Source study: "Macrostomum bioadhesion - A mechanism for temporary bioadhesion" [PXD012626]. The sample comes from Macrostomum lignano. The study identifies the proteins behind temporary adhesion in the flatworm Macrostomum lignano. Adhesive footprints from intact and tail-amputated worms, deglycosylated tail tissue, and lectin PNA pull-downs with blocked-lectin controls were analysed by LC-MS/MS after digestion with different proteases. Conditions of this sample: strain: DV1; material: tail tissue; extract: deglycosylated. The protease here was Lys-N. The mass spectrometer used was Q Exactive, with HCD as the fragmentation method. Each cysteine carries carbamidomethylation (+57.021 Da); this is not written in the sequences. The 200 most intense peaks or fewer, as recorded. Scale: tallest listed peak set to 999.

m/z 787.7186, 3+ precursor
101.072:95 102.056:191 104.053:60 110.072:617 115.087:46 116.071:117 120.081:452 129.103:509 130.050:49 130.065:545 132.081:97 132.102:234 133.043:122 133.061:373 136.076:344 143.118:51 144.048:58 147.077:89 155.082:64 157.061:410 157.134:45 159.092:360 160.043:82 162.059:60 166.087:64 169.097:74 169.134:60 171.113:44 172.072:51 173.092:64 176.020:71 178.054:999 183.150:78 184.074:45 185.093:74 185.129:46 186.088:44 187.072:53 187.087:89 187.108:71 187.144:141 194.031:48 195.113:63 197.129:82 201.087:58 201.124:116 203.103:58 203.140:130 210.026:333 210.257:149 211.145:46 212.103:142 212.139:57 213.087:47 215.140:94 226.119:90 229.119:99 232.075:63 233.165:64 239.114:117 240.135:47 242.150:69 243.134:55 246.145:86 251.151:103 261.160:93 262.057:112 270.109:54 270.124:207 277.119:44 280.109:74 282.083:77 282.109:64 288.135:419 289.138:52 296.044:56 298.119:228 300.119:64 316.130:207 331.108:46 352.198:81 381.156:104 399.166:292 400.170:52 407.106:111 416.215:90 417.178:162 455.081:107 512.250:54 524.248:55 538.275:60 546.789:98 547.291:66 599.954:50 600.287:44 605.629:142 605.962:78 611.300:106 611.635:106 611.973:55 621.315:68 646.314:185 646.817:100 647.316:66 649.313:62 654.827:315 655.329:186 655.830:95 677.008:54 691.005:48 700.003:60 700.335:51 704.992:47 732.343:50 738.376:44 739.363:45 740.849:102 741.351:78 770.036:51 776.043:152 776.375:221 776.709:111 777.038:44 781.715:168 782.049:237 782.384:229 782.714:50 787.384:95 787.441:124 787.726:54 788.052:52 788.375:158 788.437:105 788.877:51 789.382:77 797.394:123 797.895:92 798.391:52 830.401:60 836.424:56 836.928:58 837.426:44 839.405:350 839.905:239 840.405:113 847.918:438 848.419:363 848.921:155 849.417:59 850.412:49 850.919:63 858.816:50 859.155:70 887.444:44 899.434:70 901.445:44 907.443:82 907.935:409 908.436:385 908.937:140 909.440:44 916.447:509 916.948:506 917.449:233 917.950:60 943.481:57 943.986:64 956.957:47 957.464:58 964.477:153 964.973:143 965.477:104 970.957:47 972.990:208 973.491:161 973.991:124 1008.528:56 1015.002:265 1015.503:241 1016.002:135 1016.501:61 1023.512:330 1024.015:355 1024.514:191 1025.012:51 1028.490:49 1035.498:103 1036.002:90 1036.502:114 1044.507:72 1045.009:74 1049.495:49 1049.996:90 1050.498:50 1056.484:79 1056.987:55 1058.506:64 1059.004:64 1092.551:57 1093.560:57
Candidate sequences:
1) EWTLHTIGDSERRGYAGWIN, near certain
Chemical formula: C105H153N31O32
Calculated mass: 2360.1298 Da
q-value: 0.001
Precursor neutral mass: 2360.134 Da
Stretches of unproven order: E1-W2, G8-D9, S10-E11, R12-W18
Explained peaks: a1 at 102.056 | imm. H at 110.072 | y1 at 133.061 | imm. Y at 136.076 | IG-CO internal at 143.118 | imm. W at 159.092 | IG internal at 171.113 | TL-CO internal at 187.144 | TL-H2O internal at 197.129 | TL internal at 215.140 | y2-NH3 at 229.119 | HT internal at 239.114 | y2 at 246.145 | LH internal at 251.151 | a2 at 288.135 | a2 isotope at 289.138 | b2-H2O at 298.119 | b2 at 316.130 | TLH internal at 352.198 | b3-H2O at 399.166 | b3-H2O isotope at 400.170 | b3 at 417.178 | b4-H2O at 512.250 | y9-NH3^2 at 538.275 | y9^2 at 546.789 | y9^2 isotope at 547.291 | y11-NH3^2 at 646.314 | y11-NH3^2 isotope at 646.817 | y11-NH3^2 2nd isotope at 647.316 | b5-H2O at 649.313 | y11^2 at 654.827 | y11^2 isotope at 655.329 | y11^2 2nd isotope at 655.830 | y13-NH3^2 at 732.343 | y13^2 at 740.849 | y13^2 isotope at 741.351 | precursor-H2O^3 at 781.715 | precursor-H2O^3 isotope at 782.049 | precursor-H2O^3 2nd isotope at 782.384 | precursor-H2O^3 3rd isotope at 782.714 | y14^2 at 797.394 | y14^2 isotope at 797.895 | y14^2 2nd isotope at 798.391 | y15-NH3^2 at 839.405 | y15-NH3^2 isotope at 839.905 | y15-NH3^2 2nd isotope at 840.405 | y15^2 at 847.918 | y15^2 isotope at 848.419 | y15^2 2nd isotope at 848.921 | y15^2 3rd isotope at 849.417 | y16-H2O^2 at 907.443 | y16-NH3^2 at 907.935 | y16-NH3^2 isotope at 908.436 | y16-NH3^2 2nd isotope at 908.937 | y16-NH3^2 3rd isotope at 909.440 | y16^2 at 916.447 | y16^2 isotope at 916.948 | y16^2 2nd isotope at 917.449 | y16^2 3rd isotope at 917.950 | b17-NH3^2 at 956.957 | b17-NH3^2 isotope at 957.464 | y17-NH3^2 at 964.477 | y17-NH3^2 isotope at 964.973 | y17-NH3^2 2nd isotope at 965.477 | y17^2 at 972.990 | y17^2 isotope at 973.491 | y17^2 2nd isotope at 973.991 | y18-NH3^2 at 1015.002 | y18-NH3^2 isotope at 1015.503 | y18-NH3^2 2nd isotope at 1016.002 | y18-NH3^2 3rd isotope at 1016.501 | y18^2 at 1023.512 | y18^2 isotope at 1024.015 | y18^2 2nd isotope at 1024.514 | y18^2 3rd isotope at 1025.012 | b9-H2O at 1035.498 | b9-H2O isotope at 1036.502 | b18-H2O^2 at 1049.495 | b18-NH3^2 at 1049.996 | b18-NH3^2 isotope at 1050.498 | b18^2 at 1058.506 | b18^2 isotope at 1059.004